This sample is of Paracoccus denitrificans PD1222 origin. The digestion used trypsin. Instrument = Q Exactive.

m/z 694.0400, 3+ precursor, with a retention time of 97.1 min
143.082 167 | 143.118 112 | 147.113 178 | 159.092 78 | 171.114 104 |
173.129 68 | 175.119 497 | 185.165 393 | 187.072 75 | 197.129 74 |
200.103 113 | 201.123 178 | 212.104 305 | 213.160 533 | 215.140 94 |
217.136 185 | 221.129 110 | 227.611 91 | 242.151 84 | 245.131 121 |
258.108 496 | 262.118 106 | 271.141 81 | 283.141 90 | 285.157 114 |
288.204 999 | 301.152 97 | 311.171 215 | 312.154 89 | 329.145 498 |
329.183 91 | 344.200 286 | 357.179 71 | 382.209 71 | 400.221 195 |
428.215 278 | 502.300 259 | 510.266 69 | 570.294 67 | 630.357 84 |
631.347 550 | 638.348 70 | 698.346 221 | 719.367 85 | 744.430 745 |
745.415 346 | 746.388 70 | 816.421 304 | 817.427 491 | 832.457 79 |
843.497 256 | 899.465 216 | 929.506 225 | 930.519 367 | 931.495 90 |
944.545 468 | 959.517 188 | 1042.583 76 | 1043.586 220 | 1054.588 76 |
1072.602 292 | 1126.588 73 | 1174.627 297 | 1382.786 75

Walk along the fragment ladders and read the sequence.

A neutral mass of 2079.098 Da follows from the precursor at m/z 694.0400 with charge 3+.

y series, C-terminal end first, starting from the mass of water plus a proton (19.018):
y1 175.119: +156.101 = R
y2 288.204: +113.085 = L/I
y4 502.300: +214.096 = a gap that may be D + V (this step gives no order)
y5 631.347: +129.047 = E
y6 744.430: +113.083 = L/I
y7 843.497: +99.067 = V
y8 944.545: +101.048 = T
y9 1072.602: +128.057 = Q
Delta (MH+ - last y): 1007.50 = an open gap

b ions read from the N-terminal end; the starting point is a proton (1.007):
b2 143.082: +142.075 = a gap consistent with A + A
b3 258.108: +115.026 = D
b4 329.145: +71.037 = A
b5 428.215: +99.070 = V
b? 698.346: +270.131 = a gap that may be N + R (this step gives no order)

Between the cleavages of b 698.346 and y 1072.602, by the precursor mass: 310.16 = an open gap

Partial sequence: (142.075 Da)DAV(270.131 Da)(310.16 Da)QTVLE(214.096 Da)LR. Leu and Ile weigh the same, so both are written L.

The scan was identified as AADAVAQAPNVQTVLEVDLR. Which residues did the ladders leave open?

142.075 Da is AA, whose residues add up to 142.074.
270.131 Da is AQA, whose residues add up to 270.133.
310.16 Da is PNV, whose residues add up to 310.164.
214.096 Da is VD, whose residues add up to 214.095.
Its calculated mass is 2079.096 Da, and the precursor gives 2079.098.

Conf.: confident, 99%
Assigned peaks: 143.082 [b2+], 143.118 [int(AV-CO)], 171.114 [int(AV)], 173.129 [int(TV-CO)], 175.119 [y1+], 187.072 [int(AD)], 200.103 [int(AQ)], 201.123 [int(TV)], 212.104 [int(PN)], 242.151 [int(AVA)], 258.108 [b3+], 271.141 [int(AQA)], 283.141 [int(APN)], 288.204 [y2+], 301.152 [a4+], 311.171 [int(PNV)], 329.145 [b4+], 329.183 [int(VQT)], 357.179 [int(ADAV)], 382.209 [int(APNV)], 400.221 [a5+], 428.215 [b5+], 502.300 [y4+], 631.347 [y5+], 698.346 [b8+], 744.430 [y6+], 843.497 [y7+], 944.545 [y8+], 1054.588 [y9-H2O+], 1072.602 [y9+]
Looks chimeric with: IVMLLADEVNIR (2+), giving 213.160 [b2+], 344.200 [b3+], 630.357 [y5+], 816.421 [y7+], 929.506 [y8+]